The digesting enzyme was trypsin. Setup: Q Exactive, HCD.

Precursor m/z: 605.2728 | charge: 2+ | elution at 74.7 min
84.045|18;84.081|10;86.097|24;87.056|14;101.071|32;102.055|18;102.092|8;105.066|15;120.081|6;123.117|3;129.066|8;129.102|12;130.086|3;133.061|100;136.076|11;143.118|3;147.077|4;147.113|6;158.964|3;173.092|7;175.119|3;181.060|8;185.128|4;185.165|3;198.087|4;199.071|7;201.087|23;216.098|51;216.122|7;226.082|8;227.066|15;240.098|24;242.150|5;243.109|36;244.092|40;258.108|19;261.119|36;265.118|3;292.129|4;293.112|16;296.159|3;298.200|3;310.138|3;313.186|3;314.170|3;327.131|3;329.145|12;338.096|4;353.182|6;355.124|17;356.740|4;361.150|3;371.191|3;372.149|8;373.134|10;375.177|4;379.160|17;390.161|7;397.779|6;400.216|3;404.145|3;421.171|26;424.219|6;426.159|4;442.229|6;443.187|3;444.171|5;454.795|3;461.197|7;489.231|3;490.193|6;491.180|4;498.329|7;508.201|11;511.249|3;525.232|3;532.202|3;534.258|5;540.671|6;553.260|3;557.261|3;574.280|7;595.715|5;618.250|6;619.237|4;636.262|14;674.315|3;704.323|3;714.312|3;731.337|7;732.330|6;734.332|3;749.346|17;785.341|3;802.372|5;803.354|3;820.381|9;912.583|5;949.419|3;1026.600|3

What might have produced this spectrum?
SQYEQLAEQN
Assignment confidence: 99%

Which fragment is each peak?
Imm-E-H2O (84.05); Imm-L/I (86.10); Imm-N (87.06); Imm-Q (101.07); Imm-E (102.06); y1+ (133.06); Imm-Y (136.08); int. AE-CO (173.09); int. LA (185.13); b2-H2O+ (198.09); b2-NH3+ (199.07); int. AE (201.09); b2+ (216.10); int. EQ-H2O (240.10); int. QL (242.15); y2-H2O+ (243.11); y2-NH3+ (244.09); int. EQ (258.11); y2+ (261.12); int. YE-CO (265.12); int. QY (292.13); int. YE (293.11); int. LAE-H2O (296.16); int. QLA (313.19); int. LAE (314.17); int. AEQ (329.15); int. EQL-H2O (353.18); b3-H2O+ (361.15); int. EQL (371.19); y3-H2O+ (372.15); y3-NH3+ (373.13); b3+ (379.16); y3+ (390.16); int. QYE (421.17); int. EQLA (442.23); y4-H2O+ (443.19); y4-NH3+ (444.17); y4+ (461.20); b4-H2O+ (490.19); b4-NH3+ (491.18); b4+ (508.20); int. YEQL (534.26); y5-NH3+ (557.26); y5+ (574.28); b5-H2O+ (618.25); b5-NH3+ (619.24); b5+ (636.26); b6-H2O+ (731.34); b6+ (749.35); b7-H2O+ (802.37); b7-NH3+ (803.35); b7+ (820.38); b8+ (949.42)